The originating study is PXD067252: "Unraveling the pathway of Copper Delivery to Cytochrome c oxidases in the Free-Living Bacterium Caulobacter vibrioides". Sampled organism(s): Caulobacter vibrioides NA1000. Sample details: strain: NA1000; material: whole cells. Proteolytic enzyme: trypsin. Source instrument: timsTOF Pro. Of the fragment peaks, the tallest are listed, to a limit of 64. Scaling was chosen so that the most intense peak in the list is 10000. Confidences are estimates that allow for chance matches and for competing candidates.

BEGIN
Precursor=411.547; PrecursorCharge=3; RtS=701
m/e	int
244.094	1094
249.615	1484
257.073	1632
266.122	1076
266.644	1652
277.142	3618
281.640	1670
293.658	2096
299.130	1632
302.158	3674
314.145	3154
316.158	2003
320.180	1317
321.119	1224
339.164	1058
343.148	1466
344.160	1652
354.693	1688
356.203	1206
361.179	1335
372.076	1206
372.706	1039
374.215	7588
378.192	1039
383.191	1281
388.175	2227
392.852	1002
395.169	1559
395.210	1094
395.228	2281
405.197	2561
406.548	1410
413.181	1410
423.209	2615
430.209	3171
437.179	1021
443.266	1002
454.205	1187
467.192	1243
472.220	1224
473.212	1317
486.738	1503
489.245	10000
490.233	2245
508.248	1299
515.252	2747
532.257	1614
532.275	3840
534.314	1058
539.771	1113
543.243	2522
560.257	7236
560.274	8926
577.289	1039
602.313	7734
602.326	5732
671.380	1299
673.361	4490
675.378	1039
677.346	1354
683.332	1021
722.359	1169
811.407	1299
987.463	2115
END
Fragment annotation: 489.25 -> y4, 560.27 -> b4, 374.22 -> y3, 602.33 -> y5, 673.36 -> y6, 532.28 -> a4, 277.14 -> b2-NH3, 430.21 -> b7^2, 423.21 -> b3, 405.20 -> b3-H2O, 543.24 -> b4-NH3, 987.46 -> b8, 316.16 -> b5^2, 472.22 -> y4-NH3, 356.20 -> y3-H2O, 539.77 -> y9-NH3^2, 244.09 -> int(DQ), 395.21 -> a3, 372.71 -> b6^2
Peptide call: HREHALDQAR
Confidence in the match: very high, 99%
Modifications: none
Chemical formula: C50H81N21O16
Theoretical neutral mass: 1231.6170 Da
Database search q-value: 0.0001
Protein: Histidine protein kinase DivJ (divJ, Q03228)
Location: 310-319
Measured neutral mass: 1231.619 Da